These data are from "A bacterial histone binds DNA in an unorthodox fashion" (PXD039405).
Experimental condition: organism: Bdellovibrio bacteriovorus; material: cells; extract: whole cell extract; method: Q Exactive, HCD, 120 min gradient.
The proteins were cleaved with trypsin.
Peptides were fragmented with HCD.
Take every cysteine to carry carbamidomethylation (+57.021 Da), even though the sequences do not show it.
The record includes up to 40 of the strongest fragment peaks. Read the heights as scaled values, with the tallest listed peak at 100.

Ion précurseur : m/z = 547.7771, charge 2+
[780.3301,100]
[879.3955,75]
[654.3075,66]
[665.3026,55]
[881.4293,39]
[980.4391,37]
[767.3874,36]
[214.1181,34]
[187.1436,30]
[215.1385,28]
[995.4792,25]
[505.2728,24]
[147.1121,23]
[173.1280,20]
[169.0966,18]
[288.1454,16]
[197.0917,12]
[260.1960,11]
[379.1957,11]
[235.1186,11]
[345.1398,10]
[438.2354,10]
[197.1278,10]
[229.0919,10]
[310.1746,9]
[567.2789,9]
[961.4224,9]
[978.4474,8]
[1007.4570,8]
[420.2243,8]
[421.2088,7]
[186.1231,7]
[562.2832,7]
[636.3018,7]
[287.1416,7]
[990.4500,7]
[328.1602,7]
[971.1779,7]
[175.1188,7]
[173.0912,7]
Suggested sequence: VNNLSEQYK
Match confidence: 99%
Modified residues: none | Formula: C47H75N13O17 | Protein match: Probable protease SohB (sohB, P0AG14) | Protein's organism: Escherichia coli | Order not shown by the fragments: none
Fragment matches: y1 (147.1121) | y2 (310.1746) | y3 (438.2354) | y4 (567.2789) | y5 (654.3075) | y6 (767.3874) | y7 (881.4293) | y8 (995.4792) | b2 (214.1181) | b3 (328.1602) | y3-H2O (420.2243) | y3-NH3 (421.2088) | y5-H2O (636.3018) | y8-NH3 (978.4474) | b2-NH3 (197.0917) | a2 (186.1231) | internal SEQ (345.1398)